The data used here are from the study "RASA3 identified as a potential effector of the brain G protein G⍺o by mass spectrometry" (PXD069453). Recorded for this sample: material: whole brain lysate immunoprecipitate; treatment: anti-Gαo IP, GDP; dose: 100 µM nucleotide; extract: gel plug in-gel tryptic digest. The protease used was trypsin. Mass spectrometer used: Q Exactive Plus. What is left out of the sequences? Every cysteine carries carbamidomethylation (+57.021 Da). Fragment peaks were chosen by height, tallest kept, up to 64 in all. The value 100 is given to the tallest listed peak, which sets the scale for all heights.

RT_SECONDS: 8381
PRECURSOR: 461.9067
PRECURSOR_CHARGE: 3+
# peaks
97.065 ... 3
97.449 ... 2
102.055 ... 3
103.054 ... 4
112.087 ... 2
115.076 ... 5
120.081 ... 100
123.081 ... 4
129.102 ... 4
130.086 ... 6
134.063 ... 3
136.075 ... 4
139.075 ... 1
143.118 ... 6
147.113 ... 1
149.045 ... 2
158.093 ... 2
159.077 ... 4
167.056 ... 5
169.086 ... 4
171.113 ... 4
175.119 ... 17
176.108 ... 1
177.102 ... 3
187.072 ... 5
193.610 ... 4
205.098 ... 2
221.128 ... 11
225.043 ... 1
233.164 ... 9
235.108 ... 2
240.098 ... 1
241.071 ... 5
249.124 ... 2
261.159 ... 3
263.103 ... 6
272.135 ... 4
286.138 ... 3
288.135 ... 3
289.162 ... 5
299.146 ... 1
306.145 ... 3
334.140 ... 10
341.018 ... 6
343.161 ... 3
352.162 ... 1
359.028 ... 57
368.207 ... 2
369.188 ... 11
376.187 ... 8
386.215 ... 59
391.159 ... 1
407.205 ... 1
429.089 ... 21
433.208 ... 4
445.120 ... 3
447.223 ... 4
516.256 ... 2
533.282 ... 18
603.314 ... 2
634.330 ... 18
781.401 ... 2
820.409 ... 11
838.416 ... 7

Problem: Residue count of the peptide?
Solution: 12 residues long.

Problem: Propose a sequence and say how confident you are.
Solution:
1) IFDAVGFTFPNR: 99%

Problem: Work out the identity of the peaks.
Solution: 112.087 is immonium R-NH3, 120.081 is immonium F, 143.118 is int AV-CO, 158.093 is y1-NH3, 159.077 is int DA-CO, 171.113 is int AV, 175.119 is y1, 177.102 is int GF-CO, 187.072 is int DA, 193.610 is y3 2+, 205.098 is int GF, 221.128 is int FT-CO, 233.164 is a2, 235.108 is int FD-CO, 249.124 is int FT, 261.159 is b2, 263.103 is int FD, 272.135 is y2-NH3, 286.138 is int DAV, 288.135 is int GFT-H2O, 289.162 is y2, 306.145 is int GFT, 334.140 is int FDA, 343.161 is int DAVG, 369.188 is y3-NH3, 376.187 is b3, 386.215 is y3, 433.208 is int FDAV, 447.223 is b4, 516.256 is y4-NH3, 533.282 is y4, 603.314 is b6, 634.330 is y5, 781.401 is y6, 820.409 is y7-H2O, 838.416 is y7

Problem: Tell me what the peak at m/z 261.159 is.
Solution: The peak at m/z 261.159 is assigned to b2, which represents the first 2 residues (IF), charge 1+.